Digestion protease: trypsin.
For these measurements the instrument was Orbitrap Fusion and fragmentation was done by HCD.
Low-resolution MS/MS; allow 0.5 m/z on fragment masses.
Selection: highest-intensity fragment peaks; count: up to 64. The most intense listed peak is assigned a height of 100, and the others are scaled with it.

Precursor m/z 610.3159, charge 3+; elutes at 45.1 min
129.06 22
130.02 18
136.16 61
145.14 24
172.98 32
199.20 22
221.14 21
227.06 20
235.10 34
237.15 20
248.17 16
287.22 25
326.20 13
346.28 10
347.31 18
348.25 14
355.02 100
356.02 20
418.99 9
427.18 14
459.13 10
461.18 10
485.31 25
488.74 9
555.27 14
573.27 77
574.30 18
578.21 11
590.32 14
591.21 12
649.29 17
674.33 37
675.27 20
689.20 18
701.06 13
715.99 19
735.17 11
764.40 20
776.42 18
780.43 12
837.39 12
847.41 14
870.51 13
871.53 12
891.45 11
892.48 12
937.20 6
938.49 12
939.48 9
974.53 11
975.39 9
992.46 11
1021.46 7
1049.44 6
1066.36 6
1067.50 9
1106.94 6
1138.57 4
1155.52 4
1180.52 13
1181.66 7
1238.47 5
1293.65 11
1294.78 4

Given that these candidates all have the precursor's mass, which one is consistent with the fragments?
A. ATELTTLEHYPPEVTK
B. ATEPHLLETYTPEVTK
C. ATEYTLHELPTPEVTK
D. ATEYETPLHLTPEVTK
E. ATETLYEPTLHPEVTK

B, peptide ATEPHLLETYTPEVTK. Matches (b and y ions) = 7 for A, 20 for B, 9 for C, 9 for D and 8 for E.

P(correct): 99%
Fragment matches: y1-H2O = 129.06; imm Y = 136.16; a2 = 145.14; b2 = 172.98; y2 = 248.17; y5^2 = 287.22; y3 = 347.31; y5-H2O = 555.27; y5 = 573.27; y5+i = 574.30; b10^2 = 578.21; b6 = 649.29; y6 = 674.33; y6+i = 675.27; y12^2 = 715.99; y13^2 = 764.40; y7 = 837.39; y15-H2O^2 = 870.51; b8 = 891.45; y8 = 938.49; y8+i = 939.48; b9 = 992.46; y9-H2O = 1049.44; y9 = 1067.50; b10 = 1155.52; y10 = 1180.52; y10+i = 1181.66; b11-H2O = 1238.47; y11 = 1293.65; y11+i = 1294.78